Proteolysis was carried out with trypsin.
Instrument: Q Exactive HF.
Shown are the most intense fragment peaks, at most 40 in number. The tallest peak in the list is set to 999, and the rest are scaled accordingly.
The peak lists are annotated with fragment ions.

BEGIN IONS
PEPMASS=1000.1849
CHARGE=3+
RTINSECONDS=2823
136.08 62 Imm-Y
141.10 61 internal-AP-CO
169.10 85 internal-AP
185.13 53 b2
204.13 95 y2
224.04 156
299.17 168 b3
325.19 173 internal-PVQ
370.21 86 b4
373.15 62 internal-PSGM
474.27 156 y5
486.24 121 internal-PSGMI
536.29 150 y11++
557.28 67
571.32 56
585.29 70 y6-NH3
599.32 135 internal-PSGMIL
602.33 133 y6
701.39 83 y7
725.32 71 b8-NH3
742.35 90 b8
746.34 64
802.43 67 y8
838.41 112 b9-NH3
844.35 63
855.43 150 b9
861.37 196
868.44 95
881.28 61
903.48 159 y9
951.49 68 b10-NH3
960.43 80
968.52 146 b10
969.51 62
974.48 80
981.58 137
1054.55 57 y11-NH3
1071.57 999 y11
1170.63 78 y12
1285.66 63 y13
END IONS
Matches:
1. ALNAPSGMILPVQSGNYDVPATTVQGNVGK (high)
Modified residues: none | Monoisotopic mass: 2997.5230 Da | Mass error: +3.3 ppm | Matched intensity: 77% | Bonds covered: 15 of 29 | Precursor neutral mass: 2997.533 Da